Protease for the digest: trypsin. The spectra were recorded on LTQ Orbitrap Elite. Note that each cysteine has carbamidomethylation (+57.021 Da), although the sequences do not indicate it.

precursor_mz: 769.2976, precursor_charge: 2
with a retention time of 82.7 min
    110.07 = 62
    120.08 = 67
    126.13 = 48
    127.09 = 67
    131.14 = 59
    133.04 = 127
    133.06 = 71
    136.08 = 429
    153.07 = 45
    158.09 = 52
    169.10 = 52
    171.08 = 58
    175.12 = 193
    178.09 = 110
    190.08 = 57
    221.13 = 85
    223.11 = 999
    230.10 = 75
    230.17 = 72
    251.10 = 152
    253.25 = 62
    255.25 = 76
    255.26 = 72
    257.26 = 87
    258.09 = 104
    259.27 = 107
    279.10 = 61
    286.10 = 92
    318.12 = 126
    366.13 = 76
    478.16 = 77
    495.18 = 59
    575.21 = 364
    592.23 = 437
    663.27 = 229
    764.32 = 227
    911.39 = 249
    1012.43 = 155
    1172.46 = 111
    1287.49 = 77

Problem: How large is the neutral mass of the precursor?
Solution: 1536.581 Da. Working: subtract the proton mass 1.00728 from the m/z, then multiply by 2.

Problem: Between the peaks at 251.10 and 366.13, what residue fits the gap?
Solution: Measured gap 115.03 versus residue mass 115.03: a match to aspartate (D).

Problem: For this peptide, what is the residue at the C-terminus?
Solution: Arginine, i.e. R.

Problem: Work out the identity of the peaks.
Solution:
a2 223.11
y4 592.23
imm(Y) 136.08
y4-NH3 575.21
y7 911.39
y5 663.27
y6 764.32
y1 175.12
y8 1012.43
b2 251.10
imm(C(cam)) 133.04
y2-NH3 318.12
y9 1172.46
int PC 258.09
y10 1287.49
y3-NH3 478.16
b3 366.13
int PC-CO 230.10
imm(F) 120.08
int YD 279.10
y3 495.18
int AP 169.10
y1-NH3 158.09

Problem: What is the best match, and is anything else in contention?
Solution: SYDCTFTAPCCR
Match probability: 0.99
Alternative assignments: none

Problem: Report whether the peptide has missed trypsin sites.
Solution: Zero.

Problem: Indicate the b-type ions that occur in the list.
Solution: b2 and b3.

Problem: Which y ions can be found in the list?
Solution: y1, y3, y4, y5, y6, y7, y8, y9 and y10.

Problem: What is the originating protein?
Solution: Uncharacterized protein (MGAL_10B022777, A0A8B6HLC2), residues 31 to 42.